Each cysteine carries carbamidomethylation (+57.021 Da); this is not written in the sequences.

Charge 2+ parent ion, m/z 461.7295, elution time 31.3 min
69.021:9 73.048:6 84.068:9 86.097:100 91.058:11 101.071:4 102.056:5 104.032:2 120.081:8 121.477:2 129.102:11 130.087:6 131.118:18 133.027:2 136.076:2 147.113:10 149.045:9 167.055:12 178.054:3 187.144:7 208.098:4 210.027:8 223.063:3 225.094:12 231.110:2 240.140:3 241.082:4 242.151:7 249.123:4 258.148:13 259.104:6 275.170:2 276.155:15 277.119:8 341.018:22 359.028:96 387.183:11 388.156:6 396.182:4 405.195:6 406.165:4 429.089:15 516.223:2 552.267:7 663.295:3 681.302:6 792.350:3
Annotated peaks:
147.113 → y1
276.155 → y2
405.195 → y3
552.267 → y4
681.302 → y5
242.151 → b2
129.102 → y1-H2O
130.087 → y1-NH3
258.148 → y2-H2O
387.183 → y3-H2O
663.295 → y5-H2O
792.350 → y6-NH3
396.182 → y6-H2O(2+)
86.097 → imm. L/I
101.071 → imm. Q
102.056 → imm. E
120.081 → imm. F
Candidates:
1. IQEFEEK	0.99
Calculated monoisotopic mass: 921.4444 Da
From protein: Phosphoglucomutase (pgm, A0A0H2UQR8)
Position in protein: 387-393
Residues the ladder does not order: I1-Q2

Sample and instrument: Material from Streptococcus pneumoniae TIGR4 was analysed. Sample conditions: strain: TIGR4; material: purified 70S ribosome; extract: in-gel trypsin digest, three gel slices. Proteins were subjected to digestion with trypsin. The data come from Q Exactive HF.